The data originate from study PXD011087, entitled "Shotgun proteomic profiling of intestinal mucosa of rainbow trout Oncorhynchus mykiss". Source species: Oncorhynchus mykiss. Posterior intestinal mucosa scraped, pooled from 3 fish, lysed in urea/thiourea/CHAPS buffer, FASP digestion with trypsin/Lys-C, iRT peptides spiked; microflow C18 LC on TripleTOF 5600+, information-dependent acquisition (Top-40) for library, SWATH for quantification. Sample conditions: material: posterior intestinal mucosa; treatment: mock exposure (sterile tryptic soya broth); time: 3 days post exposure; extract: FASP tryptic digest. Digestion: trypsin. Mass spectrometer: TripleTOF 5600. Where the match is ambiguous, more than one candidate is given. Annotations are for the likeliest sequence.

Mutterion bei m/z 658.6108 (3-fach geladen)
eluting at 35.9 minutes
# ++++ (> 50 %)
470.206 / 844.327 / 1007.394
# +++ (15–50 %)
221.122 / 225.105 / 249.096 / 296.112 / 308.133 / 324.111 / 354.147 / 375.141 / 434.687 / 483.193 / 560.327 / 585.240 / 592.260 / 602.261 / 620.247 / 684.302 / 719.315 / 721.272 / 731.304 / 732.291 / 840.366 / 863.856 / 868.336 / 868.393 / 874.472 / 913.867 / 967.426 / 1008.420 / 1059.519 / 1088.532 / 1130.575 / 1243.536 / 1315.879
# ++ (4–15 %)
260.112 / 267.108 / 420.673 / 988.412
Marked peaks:
1007.394: y7
470.206: y3
844.327: y6
434.687: b7²⁺
602.261: b5
967.426: b8
585.240: y4
684.302: y5
731.304: b6
913.867: y14²⁺
1243.536: y9
Possible peptides: {"FTSHEEHVYC[Carbamidomethyl]VDC[Carbamidomethyl]YK": "99%"}
PTMs: carbamidomethylation on C10 and carbamidomethylation on C13
Theoretical neutral mass: 1972.8084 Da
Precursor mass error: +1.1 ppm
Bond coverage: 9 of 14
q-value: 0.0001
Measured neutral mass: 1972.811 Da